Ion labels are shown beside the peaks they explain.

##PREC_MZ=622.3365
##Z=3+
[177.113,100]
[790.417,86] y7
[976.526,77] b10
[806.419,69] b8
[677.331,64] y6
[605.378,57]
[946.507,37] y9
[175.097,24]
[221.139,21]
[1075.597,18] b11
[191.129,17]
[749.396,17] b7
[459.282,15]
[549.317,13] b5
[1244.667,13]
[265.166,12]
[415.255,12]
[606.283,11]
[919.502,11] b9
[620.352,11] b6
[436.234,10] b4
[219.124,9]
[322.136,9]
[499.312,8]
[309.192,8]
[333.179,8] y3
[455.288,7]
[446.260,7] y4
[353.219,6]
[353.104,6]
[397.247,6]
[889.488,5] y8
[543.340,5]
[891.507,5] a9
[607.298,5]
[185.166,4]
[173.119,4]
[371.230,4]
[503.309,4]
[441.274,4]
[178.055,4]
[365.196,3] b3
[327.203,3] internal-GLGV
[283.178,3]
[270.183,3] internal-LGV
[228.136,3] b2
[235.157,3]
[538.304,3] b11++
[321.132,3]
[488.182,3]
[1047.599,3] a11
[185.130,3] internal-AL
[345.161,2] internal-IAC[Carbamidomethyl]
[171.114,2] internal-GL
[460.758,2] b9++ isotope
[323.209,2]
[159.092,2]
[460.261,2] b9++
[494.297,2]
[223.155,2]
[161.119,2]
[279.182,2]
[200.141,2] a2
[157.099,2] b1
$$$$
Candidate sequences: {"[Carbamidomethyl]-VAHALAEGLGVIAC[Carbamidomethyl]IGEK": 0.50, "VAH[Carbamidomethyl]ALAEGLGVIAC[Carbamidomethyl]IGEK": 0.30, "another sequence or form": 0.20}
The site of the modification is ambiguous.

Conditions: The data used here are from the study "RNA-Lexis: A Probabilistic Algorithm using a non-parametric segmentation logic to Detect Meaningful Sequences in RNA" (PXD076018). The sample comes from Homo sapiens. Protein digestion was performed with trypsin. The measurements were made on Orbitrap Exploris 480. Multiply charged fragments may be listed at their singly charged m/z, since the data were charge-deconvoluted.